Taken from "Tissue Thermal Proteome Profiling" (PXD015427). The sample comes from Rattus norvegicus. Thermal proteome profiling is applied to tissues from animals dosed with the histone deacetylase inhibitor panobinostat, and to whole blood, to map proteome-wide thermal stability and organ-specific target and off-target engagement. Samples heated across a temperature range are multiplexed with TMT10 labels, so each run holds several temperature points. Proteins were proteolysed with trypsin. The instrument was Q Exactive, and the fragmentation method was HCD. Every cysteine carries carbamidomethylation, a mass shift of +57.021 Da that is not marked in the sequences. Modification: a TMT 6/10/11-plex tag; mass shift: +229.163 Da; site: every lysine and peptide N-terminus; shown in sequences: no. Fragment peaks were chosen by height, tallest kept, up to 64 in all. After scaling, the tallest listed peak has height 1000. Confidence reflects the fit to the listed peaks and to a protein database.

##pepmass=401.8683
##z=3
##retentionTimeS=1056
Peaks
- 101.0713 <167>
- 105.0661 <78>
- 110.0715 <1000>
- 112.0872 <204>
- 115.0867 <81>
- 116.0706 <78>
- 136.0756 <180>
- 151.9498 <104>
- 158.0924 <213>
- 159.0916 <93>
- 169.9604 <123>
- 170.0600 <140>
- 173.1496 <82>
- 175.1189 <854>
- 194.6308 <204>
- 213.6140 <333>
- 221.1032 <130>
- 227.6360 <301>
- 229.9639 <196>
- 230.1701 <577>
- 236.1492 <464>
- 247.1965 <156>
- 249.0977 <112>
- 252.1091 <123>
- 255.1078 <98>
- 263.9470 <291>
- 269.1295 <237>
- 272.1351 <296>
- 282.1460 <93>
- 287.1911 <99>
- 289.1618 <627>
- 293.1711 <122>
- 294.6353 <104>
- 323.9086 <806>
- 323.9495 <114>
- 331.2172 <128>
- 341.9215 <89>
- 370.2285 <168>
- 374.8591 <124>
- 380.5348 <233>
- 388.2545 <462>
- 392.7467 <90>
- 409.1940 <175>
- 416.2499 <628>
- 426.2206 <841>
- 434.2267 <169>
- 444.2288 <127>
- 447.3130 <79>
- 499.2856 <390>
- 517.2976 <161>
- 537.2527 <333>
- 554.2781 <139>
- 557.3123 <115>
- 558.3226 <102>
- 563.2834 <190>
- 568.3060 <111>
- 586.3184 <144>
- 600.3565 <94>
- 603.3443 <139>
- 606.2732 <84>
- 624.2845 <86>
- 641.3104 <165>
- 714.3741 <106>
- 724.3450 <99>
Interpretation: WM(+15.99)SQHNR, probability 0.99
Modifications: oxidation on M2
Formula: C48[13C]4H79N16[15N]O14S
Theoretical neutral mass: 1202.5818 Da
Mass error: +1.1 ppm
Intensity explained: 59%
Bonds covered: 6 of 6
Protein match: Platelet-activating factor acetylhydrolase IB subunit alpha2 (Pafah1b2, O35264)
Location: 24-30
Protein's organism: Rattus norvegicus
Observed mass: 1202.583 Da
Ion assignments: 110.0715 immonium H, 175.1189 y1, 426.2206 y3, 416.2499 b1, 289.1618 y2, 230.1701 cleaved tag, 388.2545 a1, 499.2856 b2-CH4SO, 213.6140 y3(2+), 537.2527 y4-NH3, 272.1351 y2-NH3, 269.1295 y4-NH3(2+), 380.5348 precursor-CH4SO(3+), 158.0924 y1-NH3, 112.0872 immonium R-NH3, 563.2834 b2, 409.1940 y3-NH3, 101.0713 immonium Q, 641.3104 y5, 586.3184 b3-CH4SO, 554.2781 y4, 252.1091 internal-HN, 714.3741 b4-CH4SO, 724.3450 y6-CH4SO, 159.0916 immonium W, 624.2845 y5-NH3